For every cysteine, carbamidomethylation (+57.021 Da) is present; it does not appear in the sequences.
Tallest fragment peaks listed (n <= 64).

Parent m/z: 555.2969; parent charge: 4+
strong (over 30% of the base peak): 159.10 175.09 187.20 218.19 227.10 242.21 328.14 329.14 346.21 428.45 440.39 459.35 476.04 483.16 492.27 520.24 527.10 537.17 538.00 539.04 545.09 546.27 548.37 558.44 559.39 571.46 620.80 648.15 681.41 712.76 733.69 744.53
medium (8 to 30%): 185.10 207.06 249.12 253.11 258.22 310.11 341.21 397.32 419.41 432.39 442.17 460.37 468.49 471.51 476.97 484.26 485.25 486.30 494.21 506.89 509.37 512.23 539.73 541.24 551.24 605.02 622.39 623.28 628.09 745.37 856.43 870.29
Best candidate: HDKIQSFKPETYWVLQAK
Match confidence: 0.99
Alternatives: none found
PTMs: none
Error: +0.1 ppm
Intensity explained: 22%
Bond coverage: 9 of 17
Protein match: DNA topoisomerase 3-beta-1 (Top3b, Q9Z321)
Protein's organism: Mus musculus
Precursor neutral mass: 2217.158 Da
Annotated peaks: {"y2": 218.19, "y3": 346.21, "y4": 459.35, "y5": 558.44, "y6": 744.53, "b2": 253.11, "b4": 494.21, "b5": 622.39, "b7": 856.43, "imm W": 159.10, "y4 isotope": 460.37}

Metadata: Sample organism: Mus musculus. C2C12 myotube nuclear extracts incubated with His-tagged PGC-1α CTD (or no bait), RNase A or RNasin pretreatment; His pull-down, TCA precipitation, trypsin digest, C18 cleanup; nanoLC-MS/MS DDA on Orbitrap Fusion Lumos; Progenesis export. The protease used was trypsin. Fragment m/z values are accurate only to about 0.5.